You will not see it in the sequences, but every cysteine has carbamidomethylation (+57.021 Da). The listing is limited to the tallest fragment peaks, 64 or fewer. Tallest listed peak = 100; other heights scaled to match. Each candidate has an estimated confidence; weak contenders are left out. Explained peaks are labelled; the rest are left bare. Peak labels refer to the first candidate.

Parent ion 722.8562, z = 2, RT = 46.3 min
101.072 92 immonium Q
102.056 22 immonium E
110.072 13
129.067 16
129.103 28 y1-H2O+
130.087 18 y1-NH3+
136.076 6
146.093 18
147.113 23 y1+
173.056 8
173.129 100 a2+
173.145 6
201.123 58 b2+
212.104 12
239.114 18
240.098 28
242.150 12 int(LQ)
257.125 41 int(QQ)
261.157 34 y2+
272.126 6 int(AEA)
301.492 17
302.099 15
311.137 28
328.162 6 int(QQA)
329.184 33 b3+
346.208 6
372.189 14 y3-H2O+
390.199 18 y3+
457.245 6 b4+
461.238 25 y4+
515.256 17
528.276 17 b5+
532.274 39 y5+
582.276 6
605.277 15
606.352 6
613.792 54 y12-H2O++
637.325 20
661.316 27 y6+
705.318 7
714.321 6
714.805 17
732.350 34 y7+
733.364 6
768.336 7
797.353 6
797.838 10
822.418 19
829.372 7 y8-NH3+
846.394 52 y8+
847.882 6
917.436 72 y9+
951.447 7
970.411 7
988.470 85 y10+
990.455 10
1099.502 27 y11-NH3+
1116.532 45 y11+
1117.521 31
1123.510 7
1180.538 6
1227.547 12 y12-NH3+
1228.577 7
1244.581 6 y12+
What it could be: {"SLQQAANAEAAENK": "firm, 99%"}
PTMs: none | Chemical formula: C58H97N19O24 | Calculated monoisotopic mass: 1443.6954 Da | Mass error: +1.7 ppm | Bond coverage: 12 of 13 | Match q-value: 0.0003 | Protein's organism: Gallus gallus

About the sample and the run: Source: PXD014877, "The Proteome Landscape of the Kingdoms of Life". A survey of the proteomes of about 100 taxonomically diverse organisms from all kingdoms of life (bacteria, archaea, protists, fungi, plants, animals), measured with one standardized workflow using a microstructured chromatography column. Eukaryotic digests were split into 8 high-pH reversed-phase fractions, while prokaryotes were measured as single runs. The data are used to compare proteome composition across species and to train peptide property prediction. Conditions of this sample: organism: Gallus gallus; fraction: high-pH fraction 7. Digestion enzyme: trypsin. How were the spectra acquired? On Q Exactive, using HCD.